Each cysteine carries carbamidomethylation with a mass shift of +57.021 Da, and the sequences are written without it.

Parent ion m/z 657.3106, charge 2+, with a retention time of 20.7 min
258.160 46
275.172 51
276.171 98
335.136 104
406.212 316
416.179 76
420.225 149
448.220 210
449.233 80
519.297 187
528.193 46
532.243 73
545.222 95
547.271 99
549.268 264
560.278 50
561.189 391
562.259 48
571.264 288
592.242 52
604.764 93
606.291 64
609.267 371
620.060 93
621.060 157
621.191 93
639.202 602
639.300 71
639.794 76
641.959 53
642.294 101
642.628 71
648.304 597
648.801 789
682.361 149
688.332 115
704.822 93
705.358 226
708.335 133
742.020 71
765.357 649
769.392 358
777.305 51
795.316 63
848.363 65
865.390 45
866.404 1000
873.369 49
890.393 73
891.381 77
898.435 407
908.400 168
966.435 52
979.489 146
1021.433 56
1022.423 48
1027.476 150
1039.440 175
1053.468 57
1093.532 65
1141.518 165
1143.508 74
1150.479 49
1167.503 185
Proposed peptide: GYNITGVCTSNK
Conf.: confident
PTMs: only the fixed ones
Monoisotopic mass: 1312.6082 Da
Intensity explained: 51%
Bond coverage: 10 of 11
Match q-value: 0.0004
Observed mass: 1312.607 Da
Order not shown by the fragments: G1-Y2
Matched peaks: 866.404: y8; 648.801: precursor-NH3²⁺; 765.357: y7; 648.304: precursor-H2O²⁺; 609.267: y5; 549.268: b5; 705.358: b7; 448.220: b4; 1167.503: b11; 420.225: a4; 979.489: y9; 708.335: y6; 688.332: b7-NH3; 335.136: b3; 547.271: y10²⁺; 449.233: y4; 532.243: b5-NH3; 1093.532: y10; 848.363: b8-NH3; 606.291: b6; 1053.468: b10; 592.242: y5-NH3; 966.435: b9; 1150.479: b11-NH3; 865.390: b8

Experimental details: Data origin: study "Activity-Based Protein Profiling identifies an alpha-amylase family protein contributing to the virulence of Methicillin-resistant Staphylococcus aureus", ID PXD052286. Species: Staphylococcus aureus. Sample details: strain: USA300 JE2; material: cells; medium: tryptic soy agar with 100 mM MgCl2; time: 24 h growth; extract: streptavidin enrichment of probe-labelled proteins. The sample was digested using trypsin. Mass spectrometer LTQ Orbitrap, fragmentation CID.